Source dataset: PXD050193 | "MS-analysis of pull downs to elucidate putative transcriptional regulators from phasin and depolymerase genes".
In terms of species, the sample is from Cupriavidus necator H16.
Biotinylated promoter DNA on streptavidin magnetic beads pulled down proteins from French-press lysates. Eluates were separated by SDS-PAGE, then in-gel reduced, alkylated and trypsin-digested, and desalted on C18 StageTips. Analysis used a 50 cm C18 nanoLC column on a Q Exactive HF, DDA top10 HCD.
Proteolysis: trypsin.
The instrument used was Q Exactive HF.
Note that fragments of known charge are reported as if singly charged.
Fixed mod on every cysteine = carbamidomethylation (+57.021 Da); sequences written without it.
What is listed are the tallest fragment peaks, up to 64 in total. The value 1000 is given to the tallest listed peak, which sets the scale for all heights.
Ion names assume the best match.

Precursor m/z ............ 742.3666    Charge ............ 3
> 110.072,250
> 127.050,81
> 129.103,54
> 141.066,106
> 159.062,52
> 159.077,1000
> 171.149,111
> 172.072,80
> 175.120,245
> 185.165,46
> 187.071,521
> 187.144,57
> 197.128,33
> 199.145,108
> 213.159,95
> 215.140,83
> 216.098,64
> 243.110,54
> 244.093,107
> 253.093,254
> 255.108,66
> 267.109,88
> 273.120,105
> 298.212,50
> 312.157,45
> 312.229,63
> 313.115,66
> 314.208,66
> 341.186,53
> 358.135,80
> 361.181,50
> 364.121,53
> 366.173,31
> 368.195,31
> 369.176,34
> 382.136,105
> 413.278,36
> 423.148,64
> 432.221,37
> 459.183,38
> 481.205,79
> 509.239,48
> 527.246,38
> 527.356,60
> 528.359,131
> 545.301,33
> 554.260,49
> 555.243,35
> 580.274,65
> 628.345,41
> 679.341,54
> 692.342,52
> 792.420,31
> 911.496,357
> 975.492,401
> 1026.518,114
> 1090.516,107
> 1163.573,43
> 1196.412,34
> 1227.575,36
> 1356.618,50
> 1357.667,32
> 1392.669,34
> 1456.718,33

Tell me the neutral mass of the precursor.
With 1.00728 as the proton mass, (m/z − 1.00728) × 3 = 2224.078 Da.

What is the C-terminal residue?
R (arginine).

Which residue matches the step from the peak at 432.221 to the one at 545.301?
Taking the difference yields 113.080, in agreement with leucine or isoleucine (L/I), residue mass 113.084.

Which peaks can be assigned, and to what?
175.120	y1
361.181	y3
432.221	y4
545.301	y5
692.342	y6
975.492	y9
1090.516	y10
1227.575	y11
1356.618	y12
187.071	b2
244.093	b3
358.135	b4
459.183	b5
273.120	y2-17
628.345	y6-64
911.496	y9-64
1026.518	y10-64
1163.573	y11-64
554.260	b6-18
555.243	b6-17
159.077	a2
216.098	a3
171.149	internal VV-28
172.072	internal GN
185.165	internal LV-28
187.144	internal TL-28
197.128	internal TL-18
199.145	internal VV
213.159	internal LV
215.140	internal TL
243.110	internal AGN
253.093	internal HD
267.109	internal EH
298.212	internal VVV
312.229	internal LVV
314.208	internal TLV
382.136	internal EHD
413.278	internal TLVV
481.205	internal VEHD
110.072	imm H

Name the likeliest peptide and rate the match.
DAGNTLVVVEHDPSVM(ox)LAADR
Conf.: 99%